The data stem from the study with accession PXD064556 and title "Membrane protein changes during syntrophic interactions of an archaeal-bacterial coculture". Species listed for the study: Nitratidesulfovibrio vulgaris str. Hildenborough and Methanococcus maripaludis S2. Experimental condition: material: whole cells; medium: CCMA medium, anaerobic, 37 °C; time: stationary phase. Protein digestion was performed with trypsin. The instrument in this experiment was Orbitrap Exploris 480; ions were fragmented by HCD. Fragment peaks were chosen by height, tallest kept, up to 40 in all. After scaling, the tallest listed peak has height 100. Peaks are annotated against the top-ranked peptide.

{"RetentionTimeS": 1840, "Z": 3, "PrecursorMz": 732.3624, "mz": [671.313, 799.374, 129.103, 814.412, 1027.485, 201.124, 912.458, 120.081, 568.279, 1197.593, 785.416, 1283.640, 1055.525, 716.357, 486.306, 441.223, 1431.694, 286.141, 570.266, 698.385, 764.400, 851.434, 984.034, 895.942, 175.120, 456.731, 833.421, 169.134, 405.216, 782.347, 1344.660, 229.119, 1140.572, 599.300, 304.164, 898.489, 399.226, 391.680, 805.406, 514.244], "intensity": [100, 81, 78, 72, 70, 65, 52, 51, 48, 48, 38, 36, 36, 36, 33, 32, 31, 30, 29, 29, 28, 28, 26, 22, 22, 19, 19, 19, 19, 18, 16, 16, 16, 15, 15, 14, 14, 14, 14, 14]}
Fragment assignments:
- immonium F, 120.081
- y1, 175.120
- y2, 304.164
- y6-NH3(2+), 391.680
- b3, 405.216
- y3, 441.223
- y7(2+), 456.731
- y8(2+), 514.244
- b4, 568.279
- y4, 570.266
- y10(2+), 599.300
- y5, 671.313
- y12(2+), 716.357
- b6, 764.400
- y6-NH3, 782.347
- y6, 799.374
- y14-H2O(2+), 805.406
- y14(2+), 814.412
- b7-H2O, 833.421
- b7, 851.434
- y15(2+), 895.942
- y7, 912.458
- y8, 1027.485
- b9, 1055.525
- y9, 1140.572
- y10, 1197.593
- b11, 1283.640
- y11, 1344.660
- y12, 1431.694
Candidate peptides:
1) KFEYPVSFGLDLQTEHER [highly likely]
Calculated monoisotopic mass: 2194.0695 Da
Precursor mass error: -1.9 ppm
Explained intensity: 73%
Cleavages seen: 14 of 17
Source protein: Asparagine--tRNA ligase (asnS, Q72G53)
Species: Nitratidesulfovibrio vulgaris
Observed mass: 2194.065 Da
Stretches of unproven order: K1-E3, P5-V6
Another precursor seems to contribute: DIGLIIHMSAGTSISPDPNKK, charge 3, m/z 732.06; its peaks: b2 229.119, b3 286.141, b4 399.226, y4 486.306, y6 698.385, y7 785.416